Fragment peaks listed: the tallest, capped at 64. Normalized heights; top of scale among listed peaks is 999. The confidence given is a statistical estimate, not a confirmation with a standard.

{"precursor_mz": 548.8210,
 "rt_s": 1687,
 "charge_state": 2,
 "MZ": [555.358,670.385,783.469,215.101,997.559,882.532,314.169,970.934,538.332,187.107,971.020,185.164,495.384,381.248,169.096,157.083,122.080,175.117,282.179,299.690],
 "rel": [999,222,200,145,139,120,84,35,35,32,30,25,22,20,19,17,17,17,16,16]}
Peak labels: 175.117 y1; 555.358 y5; 670.385 y6; 783.469 y7; 882.532 y8; 997.559 y9; 215.101 b2; 314.169 b3; 538.332 y5-NH3; 187.107 a2; 169.096 internal-PA; 282.179 internal-PAL; 381.248 internal-PALV
Sequence: VDVLDPALVR
Certainty: 0.99
Mods: none; Mass error: -1.2 ppm; Share of listed intensity explained: 93%; Cleavages seen: 6 of 9; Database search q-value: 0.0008; Species: Spironucleus salmonicida

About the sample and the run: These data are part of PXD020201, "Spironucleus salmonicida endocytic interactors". Organism(s): Spironucleus salmonicida. Experimental condition: extract: native anti-HA co-immunoprecipitation eluate. Proteins were cut into peptides with trypsin. Recorded on Orbitrap Fusion Lumos.